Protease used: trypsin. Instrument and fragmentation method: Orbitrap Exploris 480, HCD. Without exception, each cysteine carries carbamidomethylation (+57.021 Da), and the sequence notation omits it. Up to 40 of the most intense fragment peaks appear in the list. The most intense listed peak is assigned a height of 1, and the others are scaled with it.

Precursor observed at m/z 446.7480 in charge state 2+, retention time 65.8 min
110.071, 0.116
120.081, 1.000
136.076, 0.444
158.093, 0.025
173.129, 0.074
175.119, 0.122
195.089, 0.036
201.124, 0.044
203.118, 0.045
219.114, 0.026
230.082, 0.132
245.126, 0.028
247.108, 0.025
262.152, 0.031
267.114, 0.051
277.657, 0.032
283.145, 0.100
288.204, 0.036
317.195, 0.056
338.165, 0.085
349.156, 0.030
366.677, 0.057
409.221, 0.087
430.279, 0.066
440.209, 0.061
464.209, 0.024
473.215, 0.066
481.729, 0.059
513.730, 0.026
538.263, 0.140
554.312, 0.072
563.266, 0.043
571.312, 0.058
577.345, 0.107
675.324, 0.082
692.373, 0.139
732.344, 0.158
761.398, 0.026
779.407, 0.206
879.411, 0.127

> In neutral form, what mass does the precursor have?
(m/z − 1.00728) × 2 = 891.481 Da.

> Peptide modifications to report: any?
None to report.

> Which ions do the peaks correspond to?
imm. F = 120.081 | y1-NH3 = 158.093 | a2 = 173.129 | y1 = 175.119 | b2 = 201.124 | y3 = 317.195 | y4 = 430.279 | y5 = 577.345 | y6 = 692.373 | y7-H2O = 761.398 | y7 = 779.407

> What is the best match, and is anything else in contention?
LSDFLAAR
How sure: 0.99
Alternative assignments: none

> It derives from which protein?
Protein FAM98A (A0A8R2R9G0), residues 264 to 271.